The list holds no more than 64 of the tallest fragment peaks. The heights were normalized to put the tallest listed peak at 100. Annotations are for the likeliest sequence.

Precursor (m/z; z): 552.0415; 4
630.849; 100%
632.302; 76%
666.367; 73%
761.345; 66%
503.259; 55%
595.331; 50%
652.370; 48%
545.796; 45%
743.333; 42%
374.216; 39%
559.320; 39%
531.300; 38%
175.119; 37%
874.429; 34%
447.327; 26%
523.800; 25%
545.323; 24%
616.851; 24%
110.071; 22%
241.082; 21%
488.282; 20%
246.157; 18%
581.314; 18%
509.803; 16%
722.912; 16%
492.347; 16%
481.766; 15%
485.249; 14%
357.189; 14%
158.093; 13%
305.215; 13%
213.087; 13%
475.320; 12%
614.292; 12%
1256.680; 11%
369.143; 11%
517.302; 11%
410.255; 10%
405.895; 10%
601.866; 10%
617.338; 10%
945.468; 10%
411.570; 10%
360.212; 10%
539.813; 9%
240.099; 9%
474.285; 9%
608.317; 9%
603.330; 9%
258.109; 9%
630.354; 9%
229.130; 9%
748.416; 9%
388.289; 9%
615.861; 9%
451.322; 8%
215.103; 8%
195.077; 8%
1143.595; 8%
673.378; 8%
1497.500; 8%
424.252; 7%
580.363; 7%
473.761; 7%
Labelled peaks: 175.119 y1, 246.157 y2, 374.216 y3, 503.259 y4, 632.302 y5, 761.345 y6, 874.429 y7, 945.468 y8, 215.103 b2, 531.300 b6++, 595.331 b7++, 630.849 b8++, 666.367 b9++, 722.912 b10++, 158.093 y1-NH3, 229.130 y2-NH3, 357.189 y3-NH3, 485.249 y4-H2O, 614.292 y5-H2O, 743.333 y6-H2O, 240.099 int. EQ-H2O, 258.109 int. EQ, 305.215 cleaved tag
Plausible peptides:
* VDEREK[TMTpro]QAALEEEQAR (prob. 99%)
Modified residues: a TMTpro tag on K6; Molecular formula: C85[13C]7H154N26[15N]2O34; Mass error: +0.5 ppm; Organism: Mus musculus; Neutral mass: 2204.137 Da

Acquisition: The sample is from Mus musculus. The sample: strain: Ts65Dn x B6C3F1 offspring; material: cerebral cortex synaptic fraction; extract: Triton-insoluble synaptic fraction. For digestion, trypsin was used. Measurements were performed with Orbitrap Fusion as the instrument.